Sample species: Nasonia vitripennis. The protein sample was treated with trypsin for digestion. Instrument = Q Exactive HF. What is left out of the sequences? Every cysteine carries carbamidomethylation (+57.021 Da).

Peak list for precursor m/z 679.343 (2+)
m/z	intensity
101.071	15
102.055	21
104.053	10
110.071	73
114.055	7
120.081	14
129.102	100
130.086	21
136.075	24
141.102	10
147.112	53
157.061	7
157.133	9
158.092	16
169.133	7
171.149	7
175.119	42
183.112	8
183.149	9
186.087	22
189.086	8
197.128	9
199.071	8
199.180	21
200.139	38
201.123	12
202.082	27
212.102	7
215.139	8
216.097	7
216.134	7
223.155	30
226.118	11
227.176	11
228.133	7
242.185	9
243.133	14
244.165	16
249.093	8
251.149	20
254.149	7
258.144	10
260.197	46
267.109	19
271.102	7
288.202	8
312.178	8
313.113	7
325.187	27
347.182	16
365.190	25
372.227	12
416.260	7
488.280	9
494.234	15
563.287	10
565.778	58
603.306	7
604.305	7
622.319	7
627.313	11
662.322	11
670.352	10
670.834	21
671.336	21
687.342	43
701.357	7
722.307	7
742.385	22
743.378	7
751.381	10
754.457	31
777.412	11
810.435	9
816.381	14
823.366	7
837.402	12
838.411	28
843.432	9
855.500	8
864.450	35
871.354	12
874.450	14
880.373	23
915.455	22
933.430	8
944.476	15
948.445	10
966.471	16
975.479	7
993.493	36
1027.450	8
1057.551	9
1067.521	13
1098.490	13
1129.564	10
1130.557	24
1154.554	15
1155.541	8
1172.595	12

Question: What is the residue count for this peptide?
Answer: 12 residues long.

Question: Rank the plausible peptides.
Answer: NLHESTLGMDLK (prob. 99%)

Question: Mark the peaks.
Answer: y1-H2O at 129.10; imm. H at 110.07; y10²⁺ at 565.78; y1 at 147.11; y2 at 260.20; a2 at 200.14; y9 at 993.49; y8 at 864.45; b3 at 365.19; y10 at 1130.56; y1-NH3 at 130.09; parent-NH3²⁺ 13C at 671.34; imm. E at 102.06; parent-NH3²⁺ at 670.83; b3-H2O at 347.18; b4 at 494.23; b10 at 1098.49; y7 at 777.41; y5 at 563.29; imm. M at 104.05; y2-H2O at 242.19; y11²⁺ at 622.32; b2 at 228.13; y9-H2O at 975.48

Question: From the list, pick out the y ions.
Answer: y1, y2, y5, y7, y8, y9, y10 and y11.